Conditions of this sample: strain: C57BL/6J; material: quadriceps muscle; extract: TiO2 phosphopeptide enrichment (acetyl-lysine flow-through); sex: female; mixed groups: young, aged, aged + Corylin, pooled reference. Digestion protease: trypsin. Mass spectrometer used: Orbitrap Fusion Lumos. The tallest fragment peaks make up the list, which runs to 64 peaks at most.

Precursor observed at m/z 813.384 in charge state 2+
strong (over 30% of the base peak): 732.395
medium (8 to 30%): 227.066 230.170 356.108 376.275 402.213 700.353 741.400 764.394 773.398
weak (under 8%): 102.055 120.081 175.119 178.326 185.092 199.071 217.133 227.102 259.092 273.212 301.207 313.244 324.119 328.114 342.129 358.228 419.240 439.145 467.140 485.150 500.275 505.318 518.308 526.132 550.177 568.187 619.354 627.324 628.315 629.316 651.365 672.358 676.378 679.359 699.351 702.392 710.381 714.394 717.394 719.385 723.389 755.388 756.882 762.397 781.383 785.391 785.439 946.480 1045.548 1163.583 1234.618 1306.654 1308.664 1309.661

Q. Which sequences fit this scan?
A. (+229.16)-AGSSFT(+79.97)M(+15.99)TVPFR, probability 85% / (+229.16)-AGS(+79.97)SFTM(+15.99)TVPFR, probability 5% / (+229.16)-AGSS(+79.97)FTM(+15.99)TVPFR, probability 5%

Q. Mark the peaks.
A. 120.081 imm(F), 175.119 y1, 230.170 intact tag, 273.212 a1, 301.207 b1, 358.228 b2, 402.213 y3-NH3, 419.240 y3, 518.308 y4, 619.354 y5, 651.365 a5, 679.359 b5, 702.392 y6-CH4SO, 762.397 b6-H3PO4, 764.394 prec-H3PO4 2+, 781.383 prec-CH4SO 2+

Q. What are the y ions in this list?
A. y1, y3, y4 and y5.

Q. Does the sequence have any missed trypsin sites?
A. None.

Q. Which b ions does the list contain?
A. b1, b2 and b5.